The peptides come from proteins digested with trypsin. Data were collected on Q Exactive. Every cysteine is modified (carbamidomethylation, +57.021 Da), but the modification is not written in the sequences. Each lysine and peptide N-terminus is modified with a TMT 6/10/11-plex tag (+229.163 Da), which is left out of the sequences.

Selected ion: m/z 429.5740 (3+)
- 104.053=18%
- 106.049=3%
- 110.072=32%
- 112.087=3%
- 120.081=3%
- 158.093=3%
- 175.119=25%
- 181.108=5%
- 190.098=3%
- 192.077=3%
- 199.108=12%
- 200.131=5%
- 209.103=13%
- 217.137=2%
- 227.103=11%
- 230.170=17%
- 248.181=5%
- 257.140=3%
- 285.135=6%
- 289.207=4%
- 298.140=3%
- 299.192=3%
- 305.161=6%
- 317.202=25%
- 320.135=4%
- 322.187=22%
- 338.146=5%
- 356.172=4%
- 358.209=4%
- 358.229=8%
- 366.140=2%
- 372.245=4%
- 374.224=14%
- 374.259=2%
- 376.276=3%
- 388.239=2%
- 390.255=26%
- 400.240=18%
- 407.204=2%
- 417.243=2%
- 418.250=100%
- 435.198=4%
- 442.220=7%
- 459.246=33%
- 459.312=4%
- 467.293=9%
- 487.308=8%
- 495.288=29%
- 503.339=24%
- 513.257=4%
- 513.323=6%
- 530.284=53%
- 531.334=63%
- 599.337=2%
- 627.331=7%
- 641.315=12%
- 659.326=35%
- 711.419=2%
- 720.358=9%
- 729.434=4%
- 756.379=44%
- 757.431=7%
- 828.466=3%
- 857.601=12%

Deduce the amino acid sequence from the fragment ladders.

The neutral mass of the precursor (m/z 429.5740, 3+) is 1285.700 Da.

In the y series, reading runs from the C-terminus and begins at water plus a proton (19.018):
y1 175.119: +156.101 = R
y2 322.187: +147.068 = F
y3 459.246: +137.059 = H
y4 530.284: +71.038 = A
y5 659.326: +129.042 = E
y6 756.379: +97.053 = P
Remainder from the last y ion to MH+: 530.33 = an open gap

b ions read from the N-terminal end; the starting point is a proton (1.007):
b1 317.202: +316.195 = S with the terminal +229.16
b2 418.250: +101.048 = T
b3 531.334: +113.084 = L/I
b5 757.431: +226.097 = a gap that may be E + P (this step gives no order)
b6 828.466: +71.035 = A
Subtracting water and the last b ion from MH+: 440.23 = an open gap

The match is the peptide STLPEAHFR. Its calculated mass is 1285.698 Da. The ladders do not distinguish L from I.

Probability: 0.99
Marked peaks: 110.07 -> H immonium | 112.09 -> R-NH3 immonium | 120.08 -> F immonium | 158.09 -> y1-NH3 | 175.12 -> y1 | 181.11 -> int AH-CO | 199.11 -> int PE-CO | 209.10 -> int AH | 227.10 -> int PE | 230.17 -> whole tag | 257.14 -> int HF-CO | 285.14 -> int HF | 289.21 -> a1 | 298.14 -> int PEA | 305.16 -> y2-NH3 | 317.20 -> b1 | 320.14 -> int EAH-H2O | 322.19 -> y2 | 338.15 -> int EAH | 356.17 -> int AHF | 390.26 -> a2 | 400.24 -> b2-H2O | 418.25 -> b2 | 435.20 -> int PEAH | 442.22 -> y3-NH3 | 459.25 -> y3 | 503.34 -> a3 | 513.26 -> y4-NH3 | 513.32 -> b3-H2O | 530.28 -> y4 | 531.33 -> b3 | 641.32 -> y5-H2O | 659.33 -> y5 | 729.43 -> a5 | 756.38 -> y6 | 757.43 -> b5 | 828.47 -> b6